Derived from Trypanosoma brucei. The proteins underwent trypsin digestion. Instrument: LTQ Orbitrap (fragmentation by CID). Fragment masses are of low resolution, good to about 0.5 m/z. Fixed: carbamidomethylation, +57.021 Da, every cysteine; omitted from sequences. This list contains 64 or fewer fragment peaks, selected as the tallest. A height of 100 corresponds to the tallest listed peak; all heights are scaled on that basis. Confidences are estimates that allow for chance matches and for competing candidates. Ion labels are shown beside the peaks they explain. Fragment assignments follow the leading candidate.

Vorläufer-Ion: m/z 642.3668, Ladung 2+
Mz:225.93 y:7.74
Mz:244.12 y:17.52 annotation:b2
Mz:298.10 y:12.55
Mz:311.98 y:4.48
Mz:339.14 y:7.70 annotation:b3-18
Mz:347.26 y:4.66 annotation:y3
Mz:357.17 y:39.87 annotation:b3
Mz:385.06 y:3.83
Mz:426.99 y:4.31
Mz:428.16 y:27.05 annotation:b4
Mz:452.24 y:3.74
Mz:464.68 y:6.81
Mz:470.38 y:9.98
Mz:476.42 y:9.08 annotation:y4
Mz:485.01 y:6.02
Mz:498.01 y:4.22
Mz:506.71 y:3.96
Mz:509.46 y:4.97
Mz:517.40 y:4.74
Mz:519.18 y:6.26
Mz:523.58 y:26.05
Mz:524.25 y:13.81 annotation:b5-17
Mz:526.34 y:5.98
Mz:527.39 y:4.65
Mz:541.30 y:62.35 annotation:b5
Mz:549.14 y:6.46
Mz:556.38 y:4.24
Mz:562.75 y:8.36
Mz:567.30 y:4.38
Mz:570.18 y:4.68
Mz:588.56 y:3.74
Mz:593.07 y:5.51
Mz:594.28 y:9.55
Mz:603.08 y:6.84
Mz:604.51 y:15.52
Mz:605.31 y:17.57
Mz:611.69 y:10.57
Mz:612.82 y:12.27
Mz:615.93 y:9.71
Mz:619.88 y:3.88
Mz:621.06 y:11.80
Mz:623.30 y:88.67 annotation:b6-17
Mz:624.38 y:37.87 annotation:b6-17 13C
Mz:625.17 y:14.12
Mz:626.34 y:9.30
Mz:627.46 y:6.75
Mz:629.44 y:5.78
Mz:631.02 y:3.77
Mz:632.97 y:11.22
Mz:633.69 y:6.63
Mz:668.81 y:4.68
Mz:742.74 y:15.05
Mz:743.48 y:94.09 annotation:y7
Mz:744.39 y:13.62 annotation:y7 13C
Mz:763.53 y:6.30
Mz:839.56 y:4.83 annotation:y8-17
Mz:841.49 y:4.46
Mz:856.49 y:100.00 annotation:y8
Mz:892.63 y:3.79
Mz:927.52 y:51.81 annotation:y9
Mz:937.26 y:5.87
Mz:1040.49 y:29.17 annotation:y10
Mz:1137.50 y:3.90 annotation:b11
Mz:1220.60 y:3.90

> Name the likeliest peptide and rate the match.
NELALVPAESLK [0.99]